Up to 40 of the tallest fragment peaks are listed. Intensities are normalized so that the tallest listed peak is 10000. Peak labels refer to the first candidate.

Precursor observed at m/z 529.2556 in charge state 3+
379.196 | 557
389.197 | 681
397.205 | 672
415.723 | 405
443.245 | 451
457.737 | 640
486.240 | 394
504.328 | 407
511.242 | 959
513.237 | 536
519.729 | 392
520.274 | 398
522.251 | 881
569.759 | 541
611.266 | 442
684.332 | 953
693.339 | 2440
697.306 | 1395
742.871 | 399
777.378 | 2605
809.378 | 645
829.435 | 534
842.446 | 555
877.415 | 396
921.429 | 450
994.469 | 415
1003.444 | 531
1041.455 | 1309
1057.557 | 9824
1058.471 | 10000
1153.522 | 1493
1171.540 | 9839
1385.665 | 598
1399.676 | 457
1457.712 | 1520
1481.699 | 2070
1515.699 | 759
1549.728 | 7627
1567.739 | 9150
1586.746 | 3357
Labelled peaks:
y7	777.378
y7++	389.197
y10	1171.540
y11	1385.665
y11++	693.339
y12+++	486.240
b6	809.378
b8++	511.242
y9-NH3++	513.237
y10-H2O	1153.522
y11-H2O++	684.332
b3-H2O	397.205
b8-H2O	1003.444
b10-H2O++	611.266
ID: EAK(+86.04)EQHPDMSVTK - tentative

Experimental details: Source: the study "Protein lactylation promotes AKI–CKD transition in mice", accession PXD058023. Sample origin: Mus musculus. Experimental condition: material: kidney. The digest was prepared with trypsin. Instrument of acquisition: timsTOF Pro. Fragment peaks have been charge-reduced to 1+ wherever their charge could be determined.